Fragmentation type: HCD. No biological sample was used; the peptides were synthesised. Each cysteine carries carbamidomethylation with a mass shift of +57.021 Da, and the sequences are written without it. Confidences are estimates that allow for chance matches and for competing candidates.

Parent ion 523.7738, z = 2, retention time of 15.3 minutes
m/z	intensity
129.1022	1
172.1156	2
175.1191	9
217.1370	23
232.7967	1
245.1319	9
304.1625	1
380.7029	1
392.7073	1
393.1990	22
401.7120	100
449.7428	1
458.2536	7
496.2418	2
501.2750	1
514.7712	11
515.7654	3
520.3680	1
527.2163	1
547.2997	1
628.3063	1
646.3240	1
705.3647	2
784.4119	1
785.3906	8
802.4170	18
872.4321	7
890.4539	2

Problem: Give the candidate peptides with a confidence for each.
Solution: MLPSASRER
Estimated confidence: secure, 99%
Alternative assignments: none in contention

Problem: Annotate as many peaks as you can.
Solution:
175.1191 → y1
217.1370 → a2
245.1319 → b2
304.1625 → y2
392.7073 → y7-H2O 2+
393.1990 → y7-NH3 2+
401.7120 → y7 2+
449.7428 → y8-NH3 2+
458.2536 → y8 2+
514.7712 → parent-H2O 2+
547.2997 → y4
628.3063 → internal PSASRE
705.3647 → y6
784.4119 → y7-H2O
785.3906 → y7-NH3
802.4170 → y7
872.4321 → b8

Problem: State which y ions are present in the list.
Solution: y1, y2, y4, y6, y7 and y8.